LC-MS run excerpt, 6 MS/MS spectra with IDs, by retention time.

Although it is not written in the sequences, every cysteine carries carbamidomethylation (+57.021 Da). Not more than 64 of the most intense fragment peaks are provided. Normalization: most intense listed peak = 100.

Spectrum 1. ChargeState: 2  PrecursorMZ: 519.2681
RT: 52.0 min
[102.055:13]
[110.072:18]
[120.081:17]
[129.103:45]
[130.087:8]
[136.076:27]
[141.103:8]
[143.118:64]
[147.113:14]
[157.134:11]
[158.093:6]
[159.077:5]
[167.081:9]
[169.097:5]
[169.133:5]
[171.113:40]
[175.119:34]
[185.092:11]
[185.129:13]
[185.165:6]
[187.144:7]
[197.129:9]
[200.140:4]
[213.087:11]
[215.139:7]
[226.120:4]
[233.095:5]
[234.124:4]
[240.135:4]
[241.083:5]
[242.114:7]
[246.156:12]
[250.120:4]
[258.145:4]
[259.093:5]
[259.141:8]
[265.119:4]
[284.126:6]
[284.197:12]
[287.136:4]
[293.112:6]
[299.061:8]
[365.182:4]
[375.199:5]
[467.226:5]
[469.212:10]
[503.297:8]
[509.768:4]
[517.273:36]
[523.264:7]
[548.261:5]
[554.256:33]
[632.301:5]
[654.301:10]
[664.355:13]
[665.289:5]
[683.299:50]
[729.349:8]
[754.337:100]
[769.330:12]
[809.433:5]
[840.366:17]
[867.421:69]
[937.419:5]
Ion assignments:
175.119	y1 +R
467.226	y3 +YE
554.256	y4 +S
683.299	y5 +E
754.337	y6 +A
867.421	y7 +I
171.113	b2 +AV
284.197	b3 +I
158.093	y1-NH3
287.136	y2-NH3
665.289	y5-H2O
143.118	a2
157.134	int. IA-CO
185.129	int. IA
265.119	int. YE-CO
293.112	int. YE
102.055	immonium E
136.076	immonium Y
Candidates:
1) AVIAESYER, 0.95

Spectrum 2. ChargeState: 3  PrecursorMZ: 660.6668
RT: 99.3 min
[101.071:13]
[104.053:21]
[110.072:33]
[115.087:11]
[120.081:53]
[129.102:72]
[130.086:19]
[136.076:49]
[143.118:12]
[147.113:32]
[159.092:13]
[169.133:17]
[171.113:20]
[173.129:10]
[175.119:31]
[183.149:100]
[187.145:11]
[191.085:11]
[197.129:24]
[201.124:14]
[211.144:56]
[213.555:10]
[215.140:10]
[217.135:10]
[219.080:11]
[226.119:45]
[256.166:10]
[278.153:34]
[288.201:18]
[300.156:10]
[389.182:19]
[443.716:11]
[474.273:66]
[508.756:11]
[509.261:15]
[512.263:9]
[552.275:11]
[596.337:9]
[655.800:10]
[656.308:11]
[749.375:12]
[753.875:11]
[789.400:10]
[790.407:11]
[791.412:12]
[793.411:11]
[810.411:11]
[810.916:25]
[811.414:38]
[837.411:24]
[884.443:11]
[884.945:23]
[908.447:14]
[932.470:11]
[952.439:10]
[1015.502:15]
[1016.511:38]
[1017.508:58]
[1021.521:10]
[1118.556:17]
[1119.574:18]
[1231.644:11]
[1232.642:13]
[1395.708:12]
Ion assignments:
147.113	y1 +K
278.153	y2 +M
474.273	y4 +PV
1231.644	y10
749.375	b7
443.716	b8^2 +H
655.800	b11^2 +YFN
753.875	b13^2 +PV
129.102	y1-H2O
130.086	y1-NH3
908.447	b16-H2O^2
219.080	a2
104.053	immonium M
110.072	immonium H
120.081	immonium F
136.076	immonium Y
656.308	b11^2 13C
1232.642	y10 13C
Candidates:
1) MDKFGGLHYFNPVPVMK, 0.90

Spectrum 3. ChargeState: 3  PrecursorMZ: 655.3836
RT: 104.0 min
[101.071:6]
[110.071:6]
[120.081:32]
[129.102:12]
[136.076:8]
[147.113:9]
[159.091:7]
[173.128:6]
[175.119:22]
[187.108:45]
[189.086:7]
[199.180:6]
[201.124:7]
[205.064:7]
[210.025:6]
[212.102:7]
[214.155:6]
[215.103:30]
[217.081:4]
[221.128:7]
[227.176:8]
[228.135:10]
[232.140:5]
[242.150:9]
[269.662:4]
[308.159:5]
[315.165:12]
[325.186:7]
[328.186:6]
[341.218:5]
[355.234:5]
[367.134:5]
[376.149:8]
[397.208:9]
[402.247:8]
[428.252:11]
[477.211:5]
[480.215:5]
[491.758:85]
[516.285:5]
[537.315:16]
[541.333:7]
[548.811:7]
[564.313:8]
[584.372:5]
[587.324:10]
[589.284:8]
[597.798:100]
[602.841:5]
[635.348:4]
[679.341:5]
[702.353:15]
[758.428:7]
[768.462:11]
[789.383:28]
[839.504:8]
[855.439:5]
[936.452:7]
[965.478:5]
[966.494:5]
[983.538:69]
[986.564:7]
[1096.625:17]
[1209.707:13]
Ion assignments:
147.113	y1 +K
758.428	y6
983.538	y8 +PQ
1096.625	y9 +I
548.811	y9^2
1209.707	y10 +I
215.103	b2 +DV
328.186	b3 +L
129.102	y1-H2O
397.208	b4-H2O
187.108	a2
315.165	int. SVQ
341.218	int. VQI
355.234	int. QII
428.252	int. LSVQ
101.071	immonium Q
Candidates:
1) DVLSVQIIIPQNQVNRK, 0.90

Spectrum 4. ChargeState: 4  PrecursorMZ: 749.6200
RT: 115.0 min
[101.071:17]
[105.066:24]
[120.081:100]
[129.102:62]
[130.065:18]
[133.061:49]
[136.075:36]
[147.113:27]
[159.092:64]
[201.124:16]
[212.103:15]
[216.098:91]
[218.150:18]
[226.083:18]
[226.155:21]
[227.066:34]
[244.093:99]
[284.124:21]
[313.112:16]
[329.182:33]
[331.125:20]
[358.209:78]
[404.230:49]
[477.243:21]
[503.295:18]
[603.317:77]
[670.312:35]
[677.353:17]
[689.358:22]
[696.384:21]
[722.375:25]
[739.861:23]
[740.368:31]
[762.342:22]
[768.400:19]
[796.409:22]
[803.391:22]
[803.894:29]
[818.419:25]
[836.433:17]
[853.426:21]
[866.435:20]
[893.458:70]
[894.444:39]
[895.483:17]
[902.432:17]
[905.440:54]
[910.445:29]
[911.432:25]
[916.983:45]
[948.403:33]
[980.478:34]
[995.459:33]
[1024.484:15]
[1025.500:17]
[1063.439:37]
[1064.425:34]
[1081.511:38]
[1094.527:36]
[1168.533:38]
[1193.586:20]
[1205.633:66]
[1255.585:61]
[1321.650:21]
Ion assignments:
147.113	y1 +K
818.419	y7
1094.527	y9 +FE
1321.650	y11 +QV
768.400	y13^2 +TI
916.983	y16^2 +PTV
216.098	b2 +SQ
329.182	b3 +I
129.102	y1-H2O
101.071	immonium Q
120.081	immonium F
Candidates:
1) SQIFSTAADNQPTVTIQVFEGERPMTK, 0.90
Apparently also in the isolation window: VDKLEHPKPDFGDLNNLGFGDLDPKNEFINSTR (5+), giving y4 477.243, y7 866.435, y8 980.478, y10 1205.633

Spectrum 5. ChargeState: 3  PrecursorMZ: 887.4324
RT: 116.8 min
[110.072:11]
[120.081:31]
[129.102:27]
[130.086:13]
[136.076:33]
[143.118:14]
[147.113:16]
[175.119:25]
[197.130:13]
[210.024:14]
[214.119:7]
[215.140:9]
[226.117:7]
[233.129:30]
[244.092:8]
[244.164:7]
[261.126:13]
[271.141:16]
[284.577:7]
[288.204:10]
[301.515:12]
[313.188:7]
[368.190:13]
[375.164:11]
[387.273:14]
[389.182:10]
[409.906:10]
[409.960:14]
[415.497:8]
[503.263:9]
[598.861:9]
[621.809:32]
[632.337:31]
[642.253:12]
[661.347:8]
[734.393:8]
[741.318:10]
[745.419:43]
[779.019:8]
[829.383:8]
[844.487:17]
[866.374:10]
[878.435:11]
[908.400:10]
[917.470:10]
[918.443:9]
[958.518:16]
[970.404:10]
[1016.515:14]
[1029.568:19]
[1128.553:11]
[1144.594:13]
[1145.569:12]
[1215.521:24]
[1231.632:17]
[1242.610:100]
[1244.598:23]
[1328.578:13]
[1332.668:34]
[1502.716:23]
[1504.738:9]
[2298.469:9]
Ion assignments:
175.119	y1 +R
288.204	y2 +L
632.337	y5 +TNE
745.419	y6 +L
844.487	y7 +V
958.518	y8 +N
1029.568	y9 +A
1144.594	y10 +D
1231.632	y11 +S
1332.668	y12 +T
642.253	b5
741.318	b6 +V
1215.521	b11
1328.578	b12 +I
110.072	immonium H
Candidates:
1) LHEDM(ox)VCSVAGITSDANVLTNELR, 0.90

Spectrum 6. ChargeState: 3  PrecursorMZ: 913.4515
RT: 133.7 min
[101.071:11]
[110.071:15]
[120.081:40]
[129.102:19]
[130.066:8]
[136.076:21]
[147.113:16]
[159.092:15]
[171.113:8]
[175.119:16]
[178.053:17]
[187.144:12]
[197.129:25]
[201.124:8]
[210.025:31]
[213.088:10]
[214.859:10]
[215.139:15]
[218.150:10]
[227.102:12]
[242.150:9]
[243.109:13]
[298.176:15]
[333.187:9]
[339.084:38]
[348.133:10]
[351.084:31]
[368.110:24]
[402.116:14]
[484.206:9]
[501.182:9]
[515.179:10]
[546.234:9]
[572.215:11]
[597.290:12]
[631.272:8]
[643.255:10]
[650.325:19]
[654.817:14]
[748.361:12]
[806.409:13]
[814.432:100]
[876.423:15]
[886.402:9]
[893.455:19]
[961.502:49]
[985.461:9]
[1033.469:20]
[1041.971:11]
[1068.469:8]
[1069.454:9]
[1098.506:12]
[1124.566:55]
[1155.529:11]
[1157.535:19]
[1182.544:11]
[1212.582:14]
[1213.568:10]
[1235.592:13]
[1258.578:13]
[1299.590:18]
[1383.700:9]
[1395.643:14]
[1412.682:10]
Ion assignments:
175.119	y1 +R
650.325	y5
806.409	y7 +GV
893.455	y8 +S
1212.582	y11 +ATM(ox)
1299.590	y12 +S
1412.682	y13 +I
215.139	b2 +LT
1213.568	b11
876.423	y8-NH3
1395.643	y13-NH3
197.129	b2-H2O
298.176	b3-H2O
187.144	a2
110.071	immonium H
136.076	immonium Y
Candidates:
1) LTTPTYGDLNHLISATM(ox)SGVTTCLR, 0.90

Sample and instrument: This one is from Dreissena rostriformis bugensis. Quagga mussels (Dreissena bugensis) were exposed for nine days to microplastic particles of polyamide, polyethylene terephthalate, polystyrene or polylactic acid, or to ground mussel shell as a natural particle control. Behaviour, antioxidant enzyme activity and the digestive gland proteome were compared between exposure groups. Conditions of this sample: material: digestive gland. Proteolysis was carried out with trypsin. The measurements were made on Q Exactive HF-X.